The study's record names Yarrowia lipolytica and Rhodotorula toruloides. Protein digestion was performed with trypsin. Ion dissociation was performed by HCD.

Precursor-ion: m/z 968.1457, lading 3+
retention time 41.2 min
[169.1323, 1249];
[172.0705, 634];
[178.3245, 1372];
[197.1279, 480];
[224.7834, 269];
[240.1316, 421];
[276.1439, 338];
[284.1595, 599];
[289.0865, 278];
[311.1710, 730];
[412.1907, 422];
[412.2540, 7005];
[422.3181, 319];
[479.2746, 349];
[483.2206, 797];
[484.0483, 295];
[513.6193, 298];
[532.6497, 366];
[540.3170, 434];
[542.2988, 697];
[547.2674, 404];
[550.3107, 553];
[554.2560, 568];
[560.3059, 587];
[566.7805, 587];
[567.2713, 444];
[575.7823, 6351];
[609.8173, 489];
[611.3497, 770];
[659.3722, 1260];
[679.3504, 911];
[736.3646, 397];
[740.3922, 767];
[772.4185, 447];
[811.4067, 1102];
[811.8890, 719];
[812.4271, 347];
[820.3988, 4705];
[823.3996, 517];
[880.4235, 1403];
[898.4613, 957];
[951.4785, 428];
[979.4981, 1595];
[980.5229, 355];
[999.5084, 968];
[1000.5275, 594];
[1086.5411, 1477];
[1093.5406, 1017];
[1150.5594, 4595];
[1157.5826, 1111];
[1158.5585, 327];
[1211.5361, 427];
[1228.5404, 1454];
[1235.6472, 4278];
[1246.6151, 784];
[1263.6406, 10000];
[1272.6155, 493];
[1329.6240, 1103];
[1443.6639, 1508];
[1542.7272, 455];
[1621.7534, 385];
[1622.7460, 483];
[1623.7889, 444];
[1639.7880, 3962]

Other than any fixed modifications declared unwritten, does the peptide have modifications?
No modification to report.

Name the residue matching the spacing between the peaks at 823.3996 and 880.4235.
The gap comes to 57.0239. The residue that fits is glycine (G), residue mass 57.0215.

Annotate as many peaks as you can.
y4 (412.2540), y5 (540.3170), y6 (611.3497), y7 (740.3922), y9 (898.4613), y10 (999.5084), y11 (1086.5411), y12 (1157.5826), y13 (1272.6155), y14 (1329.6240), y15 (1443.6639), y16 (1542.7272), y17 (1639.7880), y17(2+) (820.3988), b5 (479.2746), b6 (550.3107), b7 (679.3504), b8 (736.3646), b9 (823.3996), b10 (880.4235), b11 (979.4981), b12 (1093.5406), b12(2+) (547.2674), b13 (1150.5594), b13(2+) (575.7823), b14 (1263.6406), y17-NH3 (1622.7460), y17-NH3(2+) (811.8890), b13-H2O(2+) (566.7805), b13-NH3(2+) (567.2713), b14-NH3 (1246.6151), a14 (1235.6472), int. PV-CO (169.1323), int. NG (172.0705), int. PV (197.1279), int. PAA (240.1316), int. PVN (311.1710), int. PVNGD (483.2206), int. PVNGDA (554.2560)

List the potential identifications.
RGPPAAEGSGVNGIPVNGDASTSAEAQPPAK - 0.99

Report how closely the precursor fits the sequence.
The error is -2.2 ppm, given a calculated m/z of 968.1478.